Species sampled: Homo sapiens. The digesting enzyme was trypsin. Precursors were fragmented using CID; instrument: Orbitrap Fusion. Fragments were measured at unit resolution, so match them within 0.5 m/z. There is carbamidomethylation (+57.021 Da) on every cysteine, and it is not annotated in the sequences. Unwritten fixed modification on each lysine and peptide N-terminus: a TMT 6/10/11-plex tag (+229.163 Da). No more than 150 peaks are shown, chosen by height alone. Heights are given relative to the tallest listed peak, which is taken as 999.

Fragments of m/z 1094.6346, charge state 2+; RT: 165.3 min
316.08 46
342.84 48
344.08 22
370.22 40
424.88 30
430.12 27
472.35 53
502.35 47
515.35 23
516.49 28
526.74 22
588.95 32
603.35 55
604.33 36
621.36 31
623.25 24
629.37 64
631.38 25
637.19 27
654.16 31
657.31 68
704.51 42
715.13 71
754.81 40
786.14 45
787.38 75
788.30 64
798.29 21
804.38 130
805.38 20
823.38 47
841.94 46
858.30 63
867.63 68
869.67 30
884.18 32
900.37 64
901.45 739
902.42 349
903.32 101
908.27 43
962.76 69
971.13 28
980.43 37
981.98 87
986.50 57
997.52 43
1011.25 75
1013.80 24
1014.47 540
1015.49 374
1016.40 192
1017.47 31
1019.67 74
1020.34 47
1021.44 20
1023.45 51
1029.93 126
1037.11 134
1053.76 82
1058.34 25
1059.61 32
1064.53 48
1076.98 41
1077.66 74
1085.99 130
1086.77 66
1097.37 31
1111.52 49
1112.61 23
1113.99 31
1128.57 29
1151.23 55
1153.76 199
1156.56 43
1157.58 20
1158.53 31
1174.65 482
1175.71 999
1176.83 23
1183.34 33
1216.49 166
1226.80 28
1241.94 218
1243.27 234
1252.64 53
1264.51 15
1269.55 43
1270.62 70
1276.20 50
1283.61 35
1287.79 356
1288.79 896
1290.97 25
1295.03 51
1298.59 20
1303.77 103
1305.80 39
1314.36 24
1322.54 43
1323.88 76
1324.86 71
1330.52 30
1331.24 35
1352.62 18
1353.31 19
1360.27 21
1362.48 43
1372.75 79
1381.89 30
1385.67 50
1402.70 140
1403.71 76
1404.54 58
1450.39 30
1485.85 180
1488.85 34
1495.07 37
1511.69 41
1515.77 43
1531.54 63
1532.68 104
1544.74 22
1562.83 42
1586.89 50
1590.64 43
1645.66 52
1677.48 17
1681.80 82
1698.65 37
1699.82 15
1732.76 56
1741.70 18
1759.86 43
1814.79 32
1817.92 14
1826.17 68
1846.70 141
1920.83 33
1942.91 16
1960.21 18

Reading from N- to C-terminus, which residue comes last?
That is lysine (K).

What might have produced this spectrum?
ISNIEDLPPLYTLNK (99%)

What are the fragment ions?
472.35	y2-H2O
603.35	y3
629.37	a4
657.31	b4
704.51	y4
901.45	b6
902.42	b6 M+1
986.50	a7
997.52	b7-NH3
1014.47	b7
1015.49	b7 M+1
1059.61	y7-H2O
1077.66	y7
1111.52	b8
1112.61	b8 M+1
1156.56	y8-H2O
1174.65	y8
1287.79	y9
1303.77	b10-H2O
1402.70	y10
1403.71	y10 M+1
1681.80	b13-NH3

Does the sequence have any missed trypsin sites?
Zero.

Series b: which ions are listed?
b4, b6, b7 and b8.

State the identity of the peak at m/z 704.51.
The peak at m/z 704.51 belongs to y4, i.e. the last 4 residues (TLNK), charge 1+.

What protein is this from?
Double-stranded RNA-specific editase 1 (ADARB1, P78563), residues 604 to 618.